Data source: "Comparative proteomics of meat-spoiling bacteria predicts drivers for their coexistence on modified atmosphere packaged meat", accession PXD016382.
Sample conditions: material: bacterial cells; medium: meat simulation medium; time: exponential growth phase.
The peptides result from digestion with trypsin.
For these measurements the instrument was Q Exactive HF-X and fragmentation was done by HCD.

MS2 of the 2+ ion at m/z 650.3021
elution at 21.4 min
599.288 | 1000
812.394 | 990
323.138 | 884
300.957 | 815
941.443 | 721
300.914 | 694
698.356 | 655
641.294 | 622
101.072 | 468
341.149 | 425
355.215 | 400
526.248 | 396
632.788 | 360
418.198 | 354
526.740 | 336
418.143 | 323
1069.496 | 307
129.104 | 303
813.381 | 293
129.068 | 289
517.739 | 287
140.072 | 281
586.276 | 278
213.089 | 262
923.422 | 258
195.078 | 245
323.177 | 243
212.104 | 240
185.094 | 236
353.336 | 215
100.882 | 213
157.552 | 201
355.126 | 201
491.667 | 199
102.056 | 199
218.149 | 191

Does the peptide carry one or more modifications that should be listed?
The answer is no.

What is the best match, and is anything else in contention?
ETQENVEDHAK (0.99)

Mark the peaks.
218.15: y2
355.22: y3
599.29: y5
698.36: y6
812.39: y7
941.44: y8
1069.50: y9
129.10: y1-H2O
923.42: y8-H2O
526.25: y9-H2O++
526.74: y9-NH3++
213.09: b2-H2O
341.15: b3-H2O
102.06: a1
641.29: prec-H2O++
101.07: immonium Q

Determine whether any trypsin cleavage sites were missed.
None were missed.

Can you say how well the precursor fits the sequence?
The calculated m/z equals 650.2942; accordingly, the error equals +12.1 ppm.

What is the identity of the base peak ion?
m/z 599.288: y5, the last 5 residues (EDHAK), charge 1+.